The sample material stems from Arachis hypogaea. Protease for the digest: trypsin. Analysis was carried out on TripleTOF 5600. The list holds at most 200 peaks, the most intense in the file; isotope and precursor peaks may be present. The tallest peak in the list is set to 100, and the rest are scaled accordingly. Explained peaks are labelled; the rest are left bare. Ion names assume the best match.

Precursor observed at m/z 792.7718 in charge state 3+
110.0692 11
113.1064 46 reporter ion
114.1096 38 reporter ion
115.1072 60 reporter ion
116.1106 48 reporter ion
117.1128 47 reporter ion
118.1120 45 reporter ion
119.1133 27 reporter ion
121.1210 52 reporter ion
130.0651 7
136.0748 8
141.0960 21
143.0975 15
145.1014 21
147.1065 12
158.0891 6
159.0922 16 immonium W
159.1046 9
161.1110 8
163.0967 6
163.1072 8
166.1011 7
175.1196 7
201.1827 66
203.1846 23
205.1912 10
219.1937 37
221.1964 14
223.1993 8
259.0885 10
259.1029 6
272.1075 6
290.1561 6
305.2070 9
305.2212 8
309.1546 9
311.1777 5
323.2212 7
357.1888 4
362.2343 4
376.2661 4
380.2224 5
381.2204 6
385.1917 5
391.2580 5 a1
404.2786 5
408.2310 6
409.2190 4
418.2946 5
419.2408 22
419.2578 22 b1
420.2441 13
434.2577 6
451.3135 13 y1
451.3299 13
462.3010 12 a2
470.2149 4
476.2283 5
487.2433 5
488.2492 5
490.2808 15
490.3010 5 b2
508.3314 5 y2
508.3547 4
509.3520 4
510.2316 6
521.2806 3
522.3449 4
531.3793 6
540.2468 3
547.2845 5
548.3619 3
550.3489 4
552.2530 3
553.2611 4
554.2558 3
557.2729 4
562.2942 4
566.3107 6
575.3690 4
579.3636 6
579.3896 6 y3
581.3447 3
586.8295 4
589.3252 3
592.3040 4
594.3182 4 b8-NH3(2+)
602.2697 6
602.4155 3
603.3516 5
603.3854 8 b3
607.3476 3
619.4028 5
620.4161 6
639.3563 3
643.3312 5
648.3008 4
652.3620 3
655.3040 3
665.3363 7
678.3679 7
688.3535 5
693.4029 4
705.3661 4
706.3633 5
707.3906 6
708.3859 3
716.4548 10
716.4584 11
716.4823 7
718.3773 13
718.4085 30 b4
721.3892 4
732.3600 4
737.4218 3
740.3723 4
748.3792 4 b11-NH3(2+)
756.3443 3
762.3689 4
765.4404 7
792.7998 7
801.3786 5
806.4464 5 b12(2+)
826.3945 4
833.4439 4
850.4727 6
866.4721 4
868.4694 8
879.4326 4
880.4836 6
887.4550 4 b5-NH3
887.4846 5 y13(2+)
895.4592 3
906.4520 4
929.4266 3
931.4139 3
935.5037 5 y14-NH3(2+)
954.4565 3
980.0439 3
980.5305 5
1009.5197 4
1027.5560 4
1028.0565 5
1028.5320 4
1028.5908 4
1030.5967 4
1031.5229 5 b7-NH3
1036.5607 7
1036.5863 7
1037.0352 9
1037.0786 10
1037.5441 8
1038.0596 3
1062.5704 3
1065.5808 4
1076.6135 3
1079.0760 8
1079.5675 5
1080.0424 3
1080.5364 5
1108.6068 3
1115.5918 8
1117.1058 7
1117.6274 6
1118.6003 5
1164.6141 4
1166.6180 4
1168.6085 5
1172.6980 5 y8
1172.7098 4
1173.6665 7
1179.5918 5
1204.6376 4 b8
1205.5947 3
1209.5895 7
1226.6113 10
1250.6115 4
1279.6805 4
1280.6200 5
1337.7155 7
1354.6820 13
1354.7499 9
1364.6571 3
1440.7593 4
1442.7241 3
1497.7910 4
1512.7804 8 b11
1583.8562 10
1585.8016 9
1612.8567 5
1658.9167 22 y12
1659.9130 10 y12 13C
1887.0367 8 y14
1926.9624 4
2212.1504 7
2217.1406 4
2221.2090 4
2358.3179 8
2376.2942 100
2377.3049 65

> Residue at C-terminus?
Lysine (K)

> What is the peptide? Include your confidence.
(+304.21)-NALDWGSRPPNVWAGK(+304.21) [very strong]

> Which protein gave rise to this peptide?
NAD(P)H dehydrogenase (quinone) (Ahy_A10g047003, A0A445B1B1), residues 555 to 570; the same sequence is also encoded elsewhere (other genes: 3).

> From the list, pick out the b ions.
b1, b2, b3, b4, b8, b11 and b12.